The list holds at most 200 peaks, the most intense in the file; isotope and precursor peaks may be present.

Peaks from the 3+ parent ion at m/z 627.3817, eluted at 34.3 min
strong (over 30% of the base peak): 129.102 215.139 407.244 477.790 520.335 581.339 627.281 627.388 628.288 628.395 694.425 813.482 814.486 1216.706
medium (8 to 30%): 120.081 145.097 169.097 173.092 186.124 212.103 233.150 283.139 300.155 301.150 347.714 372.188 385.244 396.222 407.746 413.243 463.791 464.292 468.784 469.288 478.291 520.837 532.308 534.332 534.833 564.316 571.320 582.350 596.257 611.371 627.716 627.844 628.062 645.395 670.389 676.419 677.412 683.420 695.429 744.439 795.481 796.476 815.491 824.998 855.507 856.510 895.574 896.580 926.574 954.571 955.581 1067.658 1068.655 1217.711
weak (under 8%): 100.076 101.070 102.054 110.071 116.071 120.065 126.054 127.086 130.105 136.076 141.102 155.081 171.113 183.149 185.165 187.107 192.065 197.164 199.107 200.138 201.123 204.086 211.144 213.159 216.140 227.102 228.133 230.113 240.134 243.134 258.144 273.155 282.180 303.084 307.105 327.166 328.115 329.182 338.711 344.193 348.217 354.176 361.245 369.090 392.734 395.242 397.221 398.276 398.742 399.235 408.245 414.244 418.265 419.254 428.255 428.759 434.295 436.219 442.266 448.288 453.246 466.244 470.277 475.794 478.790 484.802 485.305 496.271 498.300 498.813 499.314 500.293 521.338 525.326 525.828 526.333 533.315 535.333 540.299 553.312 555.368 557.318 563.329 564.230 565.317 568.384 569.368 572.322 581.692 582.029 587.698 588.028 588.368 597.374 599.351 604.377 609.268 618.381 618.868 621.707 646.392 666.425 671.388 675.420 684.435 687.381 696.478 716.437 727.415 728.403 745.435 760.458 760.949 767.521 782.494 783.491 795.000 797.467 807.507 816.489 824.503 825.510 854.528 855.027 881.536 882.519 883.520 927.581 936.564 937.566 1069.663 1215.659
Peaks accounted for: 120.065 = y1 +T, 233.150 = y2 +L, 361.245 = y3 +K, 418.265 = y4 +G, 532.308 = y5 +N, 645.395 = y6 +L, 716.437 = y7 +A, 813.482 = y8 +P, 407.244 = y8(2+), 926.574 = y9 +I, 463.791 = y9(2+), 854.528 = y18(2+), 173.092 = b2 +AT, 230.113 = b3 +G, 301.150 = b4 +A, 372.188 = b5 +A, 571.320 = b7 +KA, 670.389 = b8 +V, 727.415 = b9 +G, 855.507 = b10 +K, 428.255 = b10(2+), 954.571 = b11 +V, 477.790 = b11(2+), 1067.658 = b12 +I, 534.332 = b12(2+), 618.381 = b14(2+) +PA, 760.458 = b17(2+) +LNG, 824.503 = b18(2+) +K, 102.054 = y1-H2O, 215.139 = y2-H2O, 201.123 = y4-NH3(2+), 258.144 = y5-NH3(2+), 795.481 = y8-H2O, 597.374 = y12-NH3(2+), 155.081 = b2-H2O, 212.103 = b3-H2O, 283.139 = b4-H2O, 354.176 = b5-H2O, 553.312 = b7-H2O, 419.254 = b10-H2O(2+), 936.564 = b11-H2O, 468.784 = b11-H2O(2+), 525.326 = b12-H2O(2+), 145.097 = a2, 273.155 = a4, 344.193 = a5, 621.707 = precursor-NH3(3+), 141.102 = int(PA-CO), 169.097 = int(PA), 171.113 = int(AV), 183.149 = int(IP-CO), 185.165 = int(VI-CO), 186.124 = int(GK), 200.138 = int(AK), 211.144 = int(IP), 213.159 = int(VI), 228.133 = int(LN), 282.180 = int(IPA), 396.222 = int(PALN), 398.276 = int(GKVI), 453.246 = int(PALNG), 581.339 = int(PALNGK), 216.140 = y2-H2O 13C, 407.746 = y8(2+) 13C, 408.245 = y8(2+) 13C2, 428.759 = b10(2+) 13C, 464.292 = y9(2+) 13C, 469.288 = b11-H2O(2+) 13C, 478.291 = b11(2+) 13C, 478.790 = b11(2+) 13C2, 525.828 = b12-H2O(2+) 13C, 533.315 = y5 13C, 534.833 = b12(2+) 13C, 535.333 = b12(2+) 13C2, 572.322 = b7 13C, 671.388 = b8 13C, 814.486 = y8 13C, 815.491 = y8 13C2, 816.489 = y8 13C3, 824.998 = b18(2+) 13C, 855.027 = y18(2+) 13C, 856.510 = b10 13C, 927.581 = y9 13C, 937.566 = b11-H2O 13C, 955.581 = b11 13C, 1068.655 = b12 13C, 1069.663 = b12 13C2
Likeliest peptide: ATGAAKAVGKVIPALNGKLT, 99%
Modified residues: none
Molecular formula: C84H150N24O24
Calculated monoisotopic mass: 1879.1255 Da
Error: -1.2 ppm
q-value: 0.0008
From protein: Glyceraldehyde-3-phosphate dehydrogenase (LOC103516640, A0A1S4EKC4)
Protein's organism: Diaphorina citri
Observed mass: 1879.123 Da
Order not shown by the fragments: A1-T2, K6-A7

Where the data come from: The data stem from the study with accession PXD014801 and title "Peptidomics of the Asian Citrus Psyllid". The sample was obtained from Diaphorina citri. Peptides analyzed as is, no protease digest. For these measurements the instrument was Orbitrap Fusion Lumos.